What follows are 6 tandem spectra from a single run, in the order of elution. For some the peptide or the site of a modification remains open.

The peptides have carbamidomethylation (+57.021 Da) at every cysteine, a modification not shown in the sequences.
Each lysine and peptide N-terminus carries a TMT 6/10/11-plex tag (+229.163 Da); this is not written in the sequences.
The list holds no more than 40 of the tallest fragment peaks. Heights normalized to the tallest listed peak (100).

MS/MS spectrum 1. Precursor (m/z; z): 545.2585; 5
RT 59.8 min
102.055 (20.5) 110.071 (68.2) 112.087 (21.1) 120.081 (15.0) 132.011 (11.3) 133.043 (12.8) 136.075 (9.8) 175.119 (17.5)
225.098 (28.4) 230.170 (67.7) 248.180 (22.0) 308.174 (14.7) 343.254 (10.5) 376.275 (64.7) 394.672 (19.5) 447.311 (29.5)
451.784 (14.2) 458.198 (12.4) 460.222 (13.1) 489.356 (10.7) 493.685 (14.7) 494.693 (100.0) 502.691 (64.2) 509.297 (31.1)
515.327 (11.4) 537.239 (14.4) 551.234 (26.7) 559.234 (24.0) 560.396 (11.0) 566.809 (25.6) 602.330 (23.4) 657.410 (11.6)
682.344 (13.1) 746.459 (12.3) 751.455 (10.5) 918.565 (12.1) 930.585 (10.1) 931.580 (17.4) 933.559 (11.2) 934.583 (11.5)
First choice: ECCH[Oxidation]GDLLECADDRADLAK (0.65)
Identified fragments: 376.275 [y1]; 447.311 [y2]; 560.396 [y3]; 746.459 [y5]; 451.784 [y6²⁺]; 509.297 [y7²⁺]; 566.809 [y8²⁺]; 602.330 [y9²⁺]; 682.344 [y10²⁺]; 502.691 [b6²⁺]; 559.234 [b7²⁺]; 657.410 [y4-H2O]; 493.685 [b6-H2O²⁺]; 458.198 [ADDR internal]; 102.055 [immonium E]; 110.071 [immonium H]; 112.087 [immonium R-NH3]; 133.043 [immonium C(cam)]; 230.170 [cleaved tag]

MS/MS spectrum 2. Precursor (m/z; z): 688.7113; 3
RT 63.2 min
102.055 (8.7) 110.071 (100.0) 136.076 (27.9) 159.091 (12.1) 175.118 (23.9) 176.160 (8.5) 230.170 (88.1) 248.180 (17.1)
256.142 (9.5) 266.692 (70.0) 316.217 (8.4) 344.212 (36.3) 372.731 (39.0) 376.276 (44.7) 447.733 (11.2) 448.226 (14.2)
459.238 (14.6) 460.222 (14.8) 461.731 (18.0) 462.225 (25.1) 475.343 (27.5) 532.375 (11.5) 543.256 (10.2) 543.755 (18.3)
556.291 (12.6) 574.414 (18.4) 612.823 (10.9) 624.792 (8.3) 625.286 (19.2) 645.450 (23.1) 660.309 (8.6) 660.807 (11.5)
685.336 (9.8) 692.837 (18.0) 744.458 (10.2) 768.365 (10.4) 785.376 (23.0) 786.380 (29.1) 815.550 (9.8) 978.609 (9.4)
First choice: DNPQ[Deamidated]THYYAVAVVK (0.70); or DN[Deamidated]PQTHYYAVAVVK (0.25)
Identified fragments, taking the likeliest candidate: 376.276 [y1]; 475.343 [y2]; 574.414 [y3]; 645.450 [y4]; 815.550 [y6]; 978.609 [y7]; 459.238 [b2]; 556.291 [b3]; 685.336 [b4]; 786.380 [b5]; 462.225 [b6²⁺]; 543.755 [b7²⁺]; 625.286 [b8²⁺]; 660.807 [b9²⁺]; 768.365 [b5-H2O]; 110.071 [immonium H]; 136.076 [immonium Y]; 230.170 [cleaved tag]

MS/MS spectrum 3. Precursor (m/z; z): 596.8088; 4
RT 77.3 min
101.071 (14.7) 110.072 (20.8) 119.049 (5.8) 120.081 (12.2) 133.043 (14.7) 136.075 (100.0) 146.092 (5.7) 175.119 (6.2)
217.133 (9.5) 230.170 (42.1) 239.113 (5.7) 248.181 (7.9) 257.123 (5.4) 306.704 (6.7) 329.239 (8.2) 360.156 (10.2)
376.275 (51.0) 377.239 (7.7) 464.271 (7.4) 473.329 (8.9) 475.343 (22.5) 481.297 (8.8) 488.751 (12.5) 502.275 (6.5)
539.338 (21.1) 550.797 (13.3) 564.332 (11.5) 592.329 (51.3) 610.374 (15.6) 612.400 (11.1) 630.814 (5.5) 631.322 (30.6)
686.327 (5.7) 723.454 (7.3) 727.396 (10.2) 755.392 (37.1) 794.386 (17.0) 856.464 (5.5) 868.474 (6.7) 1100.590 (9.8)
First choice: FSQYLQQCPFDEHVK (0.99)
Identified fragments: 376.275 [y1]; 475.343 [y2]; 612.400 [y3]; 306.704 [y3²⁺]; 856.464 [y5]; 502.275 [y6²⁺]; 1100.590 [y7]; 550.797 [y7²⁺]; 630.814 [y8²⁺]; 377.239 [b1]; 464.271 [b2]; 592.329 [b3]; 755.392 [b4]; 868.474 [b5]; 686.327 [y9-NH3²⁺]; 564.332 [a3]; 727.396 [a4]; 257.123 [QQ internal]; 360.156 [PFD internal]; 101.071 [immonium Q]; 110.072 [immonium H]; 120.081 [immonium F]; 133.043 [immonium C(cam)]; 136.075 [immonium Y]; 230.170 [cleaved tag]

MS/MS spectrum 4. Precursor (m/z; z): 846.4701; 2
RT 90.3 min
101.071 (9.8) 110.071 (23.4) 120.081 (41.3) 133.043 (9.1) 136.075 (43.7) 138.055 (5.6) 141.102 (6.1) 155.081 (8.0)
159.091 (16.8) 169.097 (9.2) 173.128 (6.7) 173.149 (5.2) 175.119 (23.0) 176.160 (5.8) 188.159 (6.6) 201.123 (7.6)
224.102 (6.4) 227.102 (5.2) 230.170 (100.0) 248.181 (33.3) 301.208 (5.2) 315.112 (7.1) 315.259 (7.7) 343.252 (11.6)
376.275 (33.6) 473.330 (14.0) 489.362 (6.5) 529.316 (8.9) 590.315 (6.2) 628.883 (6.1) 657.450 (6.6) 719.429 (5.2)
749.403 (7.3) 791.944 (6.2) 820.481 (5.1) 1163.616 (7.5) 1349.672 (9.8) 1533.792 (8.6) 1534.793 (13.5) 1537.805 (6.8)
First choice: LGEYGFQN[Ammonia-loss]ALIVR (0.20); or LGEYGFQ[Ammonia-loss]NALIVR (0.15)
Identified fragments, taking the likeliest candidate: 175.119 [y1]; 1163.616 [y10]; 1349.672 [y12]; 343.252 [b1]; 529.316 [b3]; 749.403 [b5]; 315.259 [a1]; 101.071 [immonium Q]; 120.081 [immonium F]; 136.075 [immonium Y]; 230.170 [cleaved tag]

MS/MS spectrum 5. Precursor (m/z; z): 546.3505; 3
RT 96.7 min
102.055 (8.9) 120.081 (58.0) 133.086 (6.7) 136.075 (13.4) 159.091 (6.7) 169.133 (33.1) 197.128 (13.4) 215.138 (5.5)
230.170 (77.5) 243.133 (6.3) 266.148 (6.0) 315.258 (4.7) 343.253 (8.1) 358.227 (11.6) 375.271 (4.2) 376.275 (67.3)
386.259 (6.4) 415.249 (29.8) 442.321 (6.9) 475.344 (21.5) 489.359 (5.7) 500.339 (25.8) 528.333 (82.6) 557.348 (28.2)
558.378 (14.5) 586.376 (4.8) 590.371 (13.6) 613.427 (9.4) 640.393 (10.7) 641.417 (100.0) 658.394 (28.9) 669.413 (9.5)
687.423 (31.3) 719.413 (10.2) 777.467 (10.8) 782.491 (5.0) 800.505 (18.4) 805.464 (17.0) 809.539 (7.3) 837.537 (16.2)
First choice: QGLLPVLES[Dehydrated]LK (0.90)
Identified fragments: 376.275 [y1]; 489.359 [y2]; 558.378 [y3]; 687.423 [y4]; 800.505 [y5]; 358.227 [b1]; 415.249 [b2]; 528.333 [b3]; 641.417 [b4]; 837.537 [b6]; 669.413 [y4-H2O]; 782.491 [y5-H2O]; 500.339 [a3]; 809.539 [a6]; 169.133 [PV-CO internal]; 197.128 [PV internal]; 215.138 [LE-CO internal]; 243.133 [LE internal]; 102.055 [immonium E]; 230.170 [cleaved tag]

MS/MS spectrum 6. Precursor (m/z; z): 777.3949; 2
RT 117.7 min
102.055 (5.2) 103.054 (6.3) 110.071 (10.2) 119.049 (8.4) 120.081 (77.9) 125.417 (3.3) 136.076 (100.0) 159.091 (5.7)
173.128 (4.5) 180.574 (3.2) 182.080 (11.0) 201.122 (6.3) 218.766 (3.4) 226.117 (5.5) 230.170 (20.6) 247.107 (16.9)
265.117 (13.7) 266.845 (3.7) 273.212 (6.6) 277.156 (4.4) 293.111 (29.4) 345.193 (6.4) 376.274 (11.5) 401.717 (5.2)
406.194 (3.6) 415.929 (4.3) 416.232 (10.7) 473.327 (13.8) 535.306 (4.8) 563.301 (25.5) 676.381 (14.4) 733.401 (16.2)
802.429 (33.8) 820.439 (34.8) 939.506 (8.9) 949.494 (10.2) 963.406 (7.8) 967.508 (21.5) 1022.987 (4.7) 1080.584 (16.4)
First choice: DAFLGSFLYEY (0.90)
Identified fragments: 182.080 [y1]; 345.193 [b1]; 416.232 [b2]; 563.301 [b3]; 676.381 [b4]; 733.401 [b5]; 820.439 [b6]; 967.508 [b7]; 1080.584 [b8]; 293.111 [y2-H2O]; 802.429 [b6-H2O]; 949.494 [b7-H2O]; 535.306 [a3]; 939.506 [a7]; 277.156 [LY internal]; 406.194 [LYE internal]; 102.055 [immonium E]; 120.081 [immonium F]; 136.076 [immonium Y]; 230.170 [cleaved tag]

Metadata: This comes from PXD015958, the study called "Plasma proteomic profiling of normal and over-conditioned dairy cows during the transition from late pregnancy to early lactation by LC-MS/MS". Sample from Bos taurus. The study asks how the plasma proteome of dairy cows changes during the transition from late pregnancy to early lactation, and whether it differs between over-conditioned (high body condition score) and normal cows. Plasma from 5 cows per group at days -49, +7 and +21 relative to calving was measured by TMT 10plex quantitative proteomics, with a pooled internal standard in each plex. Experimental condition: strain: Holstein; material: blood plasma. The peptides come from proteins digested with trypsin. Instrument used: Q Exactive Plus.